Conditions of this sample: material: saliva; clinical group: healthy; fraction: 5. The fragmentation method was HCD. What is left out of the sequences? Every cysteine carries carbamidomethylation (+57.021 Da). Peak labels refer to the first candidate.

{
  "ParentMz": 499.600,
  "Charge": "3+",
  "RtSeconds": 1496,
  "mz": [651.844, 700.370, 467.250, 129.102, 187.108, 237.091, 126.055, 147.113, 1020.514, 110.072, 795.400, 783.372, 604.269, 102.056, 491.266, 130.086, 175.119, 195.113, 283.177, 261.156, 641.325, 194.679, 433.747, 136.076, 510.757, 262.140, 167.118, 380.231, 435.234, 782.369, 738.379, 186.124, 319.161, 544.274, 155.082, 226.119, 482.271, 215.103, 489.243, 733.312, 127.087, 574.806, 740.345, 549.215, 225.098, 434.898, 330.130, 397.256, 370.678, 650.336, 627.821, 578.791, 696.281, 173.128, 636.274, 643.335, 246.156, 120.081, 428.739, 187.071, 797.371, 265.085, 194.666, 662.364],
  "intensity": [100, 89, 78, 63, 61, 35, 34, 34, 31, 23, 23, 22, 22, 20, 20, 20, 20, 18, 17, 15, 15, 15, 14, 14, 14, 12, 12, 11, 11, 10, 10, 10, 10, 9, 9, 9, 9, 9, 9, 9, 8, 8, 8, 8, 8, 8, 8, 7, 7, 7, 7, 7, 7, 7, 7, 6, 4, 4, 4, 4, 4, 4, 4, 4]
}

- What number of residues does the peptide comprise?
  It has 15 residues.

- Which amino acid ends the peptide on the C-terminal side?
  It is lysine (K).

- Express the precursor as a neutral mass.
  1495.778 Da = 3 × (m/z − 1.00728).

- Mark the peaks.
  y1 at 147.11, y2 at 262.14, y3 at 319.16, y5 at 544.27, y6 at 641.33, y7 at 738.38, y8 at 795.40, y10 at 1020.51, y10²⁺ at 510.76, y11²⁺ at 574.81, y13²⁺ at 651.84, y13³⁺ at 434.90, y14²⁺ at 700.37, y14³⁺ at 467.25, b2 at 195.11, b9²⁺ at 428.74, y1-H2O at 129.10, y1-NH3 at 130.09, y13-NH3²⁺ at 643.34, a2 at 167.12, PGK internal at 283.18, PPGK internal at 380.23, y13³⁺ 13C at 435.23

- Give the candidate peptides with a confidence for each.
  * PPPGKPQGPPPQGDK, 0.99